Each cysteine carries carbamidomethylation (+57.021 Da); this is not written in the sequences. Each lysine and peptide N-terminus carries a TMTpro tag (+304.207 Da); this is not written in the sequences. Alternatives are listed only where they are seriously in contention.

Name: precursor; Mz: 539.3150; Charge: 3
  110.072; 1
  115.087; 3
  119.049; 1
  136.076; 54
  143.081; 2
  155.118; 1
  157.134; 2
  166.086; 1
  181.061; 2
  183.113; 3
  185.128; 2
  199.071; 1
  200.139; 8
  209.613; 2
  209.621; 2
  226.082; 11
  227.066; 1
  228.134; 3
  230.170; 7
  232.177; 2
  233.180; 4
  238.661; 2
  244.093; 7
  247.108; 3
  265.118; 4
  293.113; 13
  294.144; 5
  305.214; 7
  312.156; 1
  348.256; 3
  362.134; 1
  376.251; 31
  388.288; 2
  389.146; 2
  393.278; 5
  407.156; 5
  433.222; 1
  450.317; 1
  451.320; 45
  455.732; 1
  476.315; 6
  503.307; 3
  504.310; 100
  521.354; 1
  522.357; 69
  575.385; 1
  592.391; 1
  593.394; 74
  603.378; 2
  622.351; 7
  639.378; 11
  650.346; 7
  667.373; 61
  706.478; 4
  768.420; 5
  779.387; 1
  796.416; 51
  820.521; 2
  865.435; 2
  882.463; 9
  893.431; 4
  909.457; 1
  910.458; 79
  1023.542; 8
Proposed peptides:
* AQYENIAAK: 0.99
Modified residues: only the fixed ones
Molecular formula: C60[13C]14H120N14[15N]4O21
Theoretical neutral mass: 1614.9227 Da
Organism: Python bivittatus
Observed mass: 1614.923 Da
Matched peaks: 115.087 int(AA-CO), 136.076 imm Y, 143.081 int(AA), 157.134 int(IA-CO), 185.128 int(IA), 200.139 int(NI-CO), 226.082 int(EN-H2O), 228.134 int(NI), 244.093 int(EN), 265.118 int(YE-CO), 293.113 int(YE), 305.214 intact tag, 348.256 a1, 376.251 b1, 389.146 int(YEN-H2O), 407.156 int(YEN), 451.320 y1, 476.315 a2, 504.310 b2, 522.357 y2, 575.385 y3-H2O, 593.394 y3, 639.378 a3, 650.346 b3-NH3, 667.373 b3, 706.478 y4, 768.420 a4, 779.387 b4-NH3, 796.416 b4, 820.521 y5, 882.463 a5, 893.431 b5-NH3, 910.458 b5, 1023.542 b6

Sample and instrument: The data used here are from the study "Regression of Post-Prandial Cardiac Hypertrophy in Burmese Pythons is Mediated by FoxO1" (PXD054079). Sample origin: Python bivittatus. Sample conditions: material: heart ventricle tissue; mixed: pooled feeding timepoints (TMT multiplex). Digestion was done with trypsin. Instrument for these spectra: Q Exactive HF-X. Fragment m/z values are singly charged equivalents where a charge could be assigned, and as recorded otherwise.